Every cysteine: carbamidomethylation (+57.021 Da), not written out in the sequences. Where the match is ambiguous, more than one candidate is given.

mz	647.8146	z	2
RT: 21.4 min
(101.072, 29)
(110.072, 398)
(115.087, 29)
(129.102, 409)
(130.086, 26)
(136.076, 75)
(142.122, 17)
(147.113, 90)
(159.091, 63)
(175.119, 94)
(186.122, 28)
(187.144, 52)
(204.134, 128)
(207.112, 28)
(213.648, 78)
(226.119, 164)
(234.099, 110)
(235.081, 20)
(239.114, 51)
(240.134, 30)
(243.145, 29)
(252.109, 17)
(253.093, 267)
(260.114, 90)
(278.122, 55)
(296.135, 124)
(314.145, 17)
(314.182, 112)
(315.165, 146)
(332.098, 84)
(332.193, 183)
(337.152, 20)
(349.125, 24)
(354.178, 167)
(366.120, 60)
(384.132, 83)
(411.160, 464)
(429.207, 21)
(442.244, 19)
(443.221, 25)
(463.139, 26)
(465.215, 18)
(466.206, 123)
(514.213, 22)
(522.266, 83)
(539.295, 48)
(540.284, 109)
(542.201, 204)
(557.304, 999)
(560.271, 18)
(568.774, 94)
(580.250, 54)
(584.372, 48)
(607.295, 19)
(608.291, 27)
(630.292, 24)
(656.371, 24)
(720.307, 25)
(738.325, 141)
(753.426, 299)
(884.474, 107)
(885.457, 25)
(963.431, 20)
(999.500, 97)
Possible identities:
* GTHDMPVPQQGK (confidence 99%)
Modified residues: none; Elemental formula: C54H87N17O18S; Matched intensity: 78%; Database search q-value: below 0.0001; Precursor neutral mass: 1293.615 Da; Residues the ladder does not order: G1-T2, P8-Q9
Interpreted peaks: imm(Q) = 101.07, imm(H) = 110.07, y1-H2O = 129.10, y1-NH3 = 130.09, y1 = 147.11, y2-H2O = 186.12, y2 = 204.13, int PQ = 226.12, int TH = 239.11, int HD = 253.09, b3-H2O = 278.12, b3 = 296.14, int QQG = 314.15, y3-H2O = 314.18, y3-NH3 = 315.17, y3 = 332.19, int PQQ = 354.18, int HDM = 384.13, b4 = 411.16, y4-H2O = 442.24, y4-NH3 = 443.22, y5-NH3 = 540.28, b5 = 542.20, y5 = 557.30, y10-NH3 2+ = 560.27, y10 2+ = 568.77, y6 = 656.37, b7-H2O = 720.31, b7 = 738.33, y7 = 753.43, y8 = 884.47, b9 = 963.43, y9 = 999.50

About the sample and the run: Organism of origin: Dreissena polymorpha. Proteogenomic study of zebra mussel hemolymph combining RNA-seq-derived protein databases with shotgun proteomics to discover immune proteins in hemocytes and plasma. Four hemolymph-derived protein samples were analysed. Proteolysis was carried out with trypsin. Spectrometer: Q Exactive.